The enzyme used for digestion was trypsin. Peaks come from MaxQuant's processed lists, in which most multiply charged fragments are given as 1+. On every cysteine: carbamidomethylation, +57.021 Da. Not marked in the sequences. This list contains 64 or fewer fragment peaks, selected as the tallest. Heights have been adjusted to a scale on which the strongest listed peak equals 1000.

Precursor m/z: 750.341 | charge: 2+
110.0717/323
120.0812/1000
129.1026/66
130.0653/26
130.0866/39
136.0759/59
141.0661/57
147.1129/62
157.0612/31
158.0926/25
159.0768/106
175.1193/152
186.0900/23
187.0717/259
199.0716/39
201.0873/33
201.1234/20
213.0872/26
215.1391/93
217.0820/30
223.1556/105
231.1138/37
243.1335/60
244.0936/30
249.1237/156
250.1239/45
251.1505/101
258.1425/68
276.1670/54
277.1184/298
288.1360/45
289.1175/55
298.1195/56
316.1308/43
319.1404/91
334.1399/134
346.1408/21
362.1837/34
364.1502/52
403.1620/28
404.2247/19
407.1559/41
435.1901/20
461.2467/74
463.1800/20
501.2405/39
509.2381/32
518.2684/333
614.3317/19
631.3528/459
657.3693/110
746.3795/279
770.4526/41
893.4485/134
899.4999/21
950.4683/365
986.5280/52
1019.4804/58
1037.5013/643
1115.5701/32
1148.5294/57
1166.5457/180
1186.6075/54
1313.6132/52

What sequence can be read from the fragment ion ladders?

From precursor m/z 750.341 and charge 2+, the neutral mass comes to 1498.667 Da.

From a start of water plus a proton (19.018), the y ions read from the C-terminal end:
y1 175.1193: +156.1015 = R
y2 276.1670: +101.0477 = T
y3 404.2247: +128.0577 = Q
y4 461.2467: +57.0220 = G
y5 518.2684: +57.0217 = G
y6 631.3528: +113.0844 = L/I
y7 746.3795: +115.0267 = D
y8 893.4485: +147.0690 = F
y9 950.4683: +57.0198 = G
y10 1037.5013: +87.0330 = S
y11 1166.5457: +129.0444 = E
y12 1313.6132: +147.0675 = F
Difference between MH+ and the last y ion: 186.06 = possibly W, or A + D, or E + G

b-ion ladder, read starting at the N-terminus, from a single proton (1.007):
b? 187.0717: +186.0644 = possibly W, or A + D, or E + G
b? 334.1399: +147.0682 = F
b? 463.1800: +129.0401 = E

Result: [186.0644 Da]FESGFDLGGQTR, incomplete where a mass is shown. Any L could be I.

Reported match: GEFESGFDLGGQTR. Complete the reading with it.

186.0644 Da is GE, whose residues add up to 186.064.
Its calculated mass is 1498.669 Da, and the precursor gives 1498.667.

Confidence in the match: 0.99
Peak annotations:
* 120.0812 = immonium F
* 158.0926 = y1-NH3
* 159.0768 = a2
* 175.1193 = y1
* 187.0717 = b2
* 199.0716 = internal ES-H2O
* 217.0820 = internal ES
* 249.1237 = internal EF-CO
* 276.1670 = y2
* 277.1184 = internal EF
* 316.1308 = b3-H2O
* 334.1399 = b3
* 346.1408 = internal FES-H2O
* 364.1502 = internal FES
* 404.2247 = y3
* 407.1559 = internal SGFD
* 435.1901 = a4
* 461.2467 = y4
* 463.1800 = b4
* 501.2405 = y5-NH3
* 518.2684 = y5
* 614.3317 = y6-NH3
* 631.3528 = y6
* 746.3795 = y7
* 893.4485 = y8
* 950.4683 = y9
* 1037.5013 = y10
* 1148.5294 = y11-H2O
* 1166.5457 = y11
* 1313.6132 = y12